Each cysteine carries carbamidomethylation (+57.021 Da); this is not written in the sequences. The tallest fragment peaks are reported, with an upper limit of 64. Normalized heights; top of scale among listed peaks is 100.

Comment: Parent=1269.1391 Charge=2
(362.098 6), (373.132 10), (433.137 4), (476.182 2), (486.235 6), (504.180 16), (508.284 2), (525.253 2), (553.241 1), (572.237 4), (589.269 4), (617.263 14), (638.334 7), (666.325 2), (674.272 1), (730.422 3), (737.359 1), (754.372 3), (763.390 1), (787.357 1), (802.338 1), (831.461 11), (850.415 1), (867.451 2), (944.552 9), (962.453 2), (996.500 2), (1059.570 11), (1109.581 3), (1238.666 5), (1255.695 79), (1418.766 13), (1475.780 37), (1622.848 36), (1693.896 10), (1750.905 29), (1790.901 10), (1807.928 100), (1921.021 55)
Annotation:
730.422	y6
831.461	y7 +T
944.552	y8 +I
1059.570	y9 +D
1255.695	y11 +PV
1418.766	y12 +Y
1475.780	y13 +G
1622.848	y14 +F
1693.896	y15 +A
1750.905	y16 +G
1807.928	y17 +G
1921.021	y18 +I
362.098	b3 +MDD
433.137	b4 +A
504.180	b5 +A
617.263	b6 +I
787.357	b8 +IG
1238.666	y11-NH3
867.451	y16-NH3(2+)
1790.901	y17-NH3
476.182	a5
589.269	a6
Matches: {"MDDAAIIGGAFGYPVDITNNIELK": "firm"}
Formula: C113H177N27O37S; Precursor mass error: +4.6 ppm; Bond coverage: 15 of 23; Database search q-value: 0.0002; Residues the ladder does not order: M1-D3, P14-V15, N19-K24

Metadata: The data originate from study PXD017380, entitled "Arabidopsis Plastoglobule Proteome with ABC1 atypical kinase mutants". Sample origin: Arabidopsis thaliana. Sample details: strain: Col-0; time: 2.5 weeks growth; medium: soil, 16 hour photoperiod. enzyme=trypsin. The mass spectrometer used for acquisition was Q Exactive.